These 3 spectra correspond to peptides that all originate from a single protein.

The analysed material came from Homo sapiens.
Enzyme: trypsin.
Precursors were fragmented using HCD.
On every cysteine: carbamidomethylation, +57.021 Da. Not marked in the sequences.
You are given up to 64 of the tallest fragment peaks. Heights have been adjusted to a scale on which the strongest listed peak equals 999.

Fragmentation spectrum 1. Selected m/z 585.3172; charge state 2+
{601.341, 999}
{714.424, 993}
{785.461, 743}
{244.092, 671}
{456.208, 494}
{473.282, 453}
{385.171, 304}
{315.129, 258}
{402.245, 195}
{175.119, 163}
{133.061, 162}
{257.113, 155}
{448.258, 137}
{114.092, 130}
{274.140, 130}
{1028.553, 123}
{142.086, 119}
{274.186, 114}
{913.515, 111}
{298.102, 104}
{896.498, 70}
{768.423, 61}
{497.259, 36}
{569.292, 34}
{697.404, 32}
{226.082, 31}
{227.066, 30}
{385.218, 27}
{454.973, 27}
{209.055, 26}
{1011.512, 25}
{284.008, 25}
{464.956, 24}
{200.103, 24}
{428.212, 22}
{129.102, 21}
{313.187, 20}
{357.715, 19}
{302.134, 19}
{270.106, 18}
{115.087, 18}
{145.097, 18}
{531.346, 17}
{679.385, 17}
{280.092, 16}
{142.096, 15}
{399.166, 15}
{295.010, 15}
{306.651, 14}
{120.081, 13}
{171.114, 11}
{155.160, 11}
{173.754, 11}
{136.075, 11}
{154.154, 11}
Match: [+42.0106]-VDQAIQAQVR (99%)
Assignments: y1 = 175.119, y2 = 274.186, y3 = 402.245, y4 = 473.282, y5 = 601.341, y6 = 714.424, y6++ = 357.715, y7 = 785.461, y8 = 913.515, y9 = 1028.553, b1 = 142.086, b2 = 257.113, b3 = 385.171, b4 = 456.208, b5 = 569.292, y3-NH3 = 385.218, y6-NH3 = 697.404, y8-NH3 = 896.498, y9-NH3 = 1011.512, a1 = 114.092, a4 = 428.212, int(QA) = 200.103, int(DQ) = 244.092, int(QAI) = 313.187, int(DQA) = 315.129

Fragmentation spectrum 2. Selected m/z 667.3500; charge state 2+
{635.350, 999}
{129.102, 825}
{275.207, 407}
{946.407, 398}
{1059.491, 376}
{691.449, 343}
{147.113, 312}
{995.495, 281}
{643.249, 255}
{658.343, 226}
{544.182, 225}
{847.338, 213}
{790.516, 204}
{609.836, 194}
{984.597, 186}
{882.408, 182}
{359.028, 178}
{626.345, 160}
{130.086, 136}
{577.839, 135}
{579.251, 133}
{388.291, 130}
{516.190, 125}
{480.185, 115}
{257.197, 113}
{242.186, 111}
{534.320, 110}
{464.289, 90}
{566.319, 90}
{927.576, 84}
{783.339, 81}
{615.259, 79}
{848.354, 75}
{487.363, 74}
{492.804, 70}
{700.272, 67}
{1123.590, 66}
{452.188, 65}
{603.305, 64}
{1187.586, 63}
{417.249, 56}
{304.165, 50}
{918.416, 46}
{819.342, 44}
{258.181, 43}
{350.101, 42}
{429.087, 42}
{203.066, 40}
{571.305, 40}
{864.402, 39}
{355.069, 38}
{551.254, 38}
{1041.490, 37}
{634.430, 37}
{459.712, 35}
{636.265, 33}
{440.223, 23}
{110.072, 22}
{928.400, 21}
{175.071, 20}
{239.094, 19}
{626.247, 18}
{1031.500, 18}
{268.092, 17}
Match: DSM[+15.9949]GHVGFVIKK (99%)
Assignments: y1 = 147.113, y2 = 275.207, y3 = 388.291, y4 = 487.363, y5 = 634.430, y6 = 691.449, y7 = 790.516, y8 = 927.576, y8++ = 464.289, y9 = 984.597, y9++ = 492.804, y10++ = 566.319, y11++ = 609.836, b2 = 203.066, b3 = 350.101, b5 = 544.182, b6 = 643.249, b7 = 700.272, b8 = 847.338, b9 = 946.407, b10 = 1059.491, b11 = 1187.586, y1-H2O = 129.102, y1-NH3 = 130.086, y2-H2O = 257.197, y2-NH3 = 258.181, y10-CH4SO++ = 534.320, y11-CH4SO++ = 577.839, b5-CH4SO = 480.185, b6-CH4SO = 579.251, b8-CH4SO = 783.339, b9-CH4SO = 882.408, b9-H2O = 928.400, b10-CH4SO = 995.495, b10-H2O = 1041.490, b11-CH4SO = 1123.590, a2 = 175.071, a5 = 516.190, a6 = 615.259, a8 = 819.342, a9 = 918.416, a10 = 1031.500, precursor-CH4SO++ = 635.350, precursor-H2O++ = 658.343, int(IK) = 242.186, int(VGF) = 304.165, int(GFVI) = 417.249, immonium H = 110.072

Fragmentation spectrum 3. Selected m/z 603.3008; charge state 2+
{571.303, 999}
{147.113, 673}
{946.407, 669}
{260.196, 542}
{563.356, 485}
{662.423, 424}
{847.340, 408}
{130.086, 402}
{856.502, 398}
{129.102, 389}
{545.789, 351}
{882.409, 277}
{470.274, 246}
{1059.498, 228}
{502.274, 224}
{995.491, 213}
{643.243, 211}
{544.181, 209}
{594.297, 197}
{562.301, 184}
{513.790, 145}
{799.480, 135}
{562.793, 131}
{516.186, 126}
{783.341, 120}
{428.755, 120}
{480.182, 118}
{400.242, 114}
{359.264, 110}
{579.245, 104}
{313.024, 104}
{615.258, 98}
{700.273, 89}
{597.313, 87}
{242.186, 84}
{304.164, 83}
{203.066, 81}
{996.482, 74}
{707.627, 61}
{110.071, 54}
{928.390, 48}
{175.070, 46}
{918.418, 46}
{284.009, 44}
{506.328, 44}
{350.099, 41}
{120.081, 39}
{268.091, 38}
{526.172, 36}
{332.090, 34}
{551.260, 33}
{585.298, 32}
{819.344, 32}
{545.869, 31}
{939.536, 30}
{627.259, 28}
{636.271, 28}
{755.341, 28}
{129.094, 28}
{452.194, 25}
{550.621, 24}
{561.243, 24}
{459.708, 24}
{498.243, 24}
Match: DSM[+15.9949]GHVGFVIK (99%)
Assignments: y1 = 147.113, y2 = 260.196, y3 = 359.264, y4 = 506.328, y5 = 563.356, y6 = 662.423, y7 = 799.480, y7++ = 400.242, y8 = 856.502, y8++ = 428.755, y9++ = 502.274, y10++ = 545.789, b2 = 203.066, b3 = 350.099, b5 = 544.181, b6 = 643.243, b7 = 700.273, b8 = 847.340, b9 = 946.407, b10 = 1059.498, y1-H2O = 129.102, y1-NH3 = 130.086, y2-H2O = 242.186, y9-CH4SO = 939.536, y9-CH4SO++ = 470.274, y10-CH4SO++ = 513.790, b3-H2O = 332.090, b5-CH4SO = 480.182, b5-H2O = 526.172, b7-CH4SO = 636.271, b8-CH4SO = 783.341, b9-CH4SO = 882.409, b9-H2O = 928.390, b10-CH4SO = 995.491, a2 = 175.070, a5 = 516.186, a6 = 615.258, a8 = 819.344, a9 = 918.418, precursor-CH4SO++ = 571.303, precursor-H2O++ = 594.297, int(VGF) = 304.164, immonium H = 110.071, immonium F = 120.081

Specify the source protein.
Syntenin-2 (SDCBP2, Q9H190).

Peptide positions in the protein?
VDQAIQAQVR (13-22), DSMGHVGFVIK (198-208), DSMGHVGFVIKK (198-209).

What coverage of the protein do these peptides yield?
That is 22 of 292 residues, so 8%.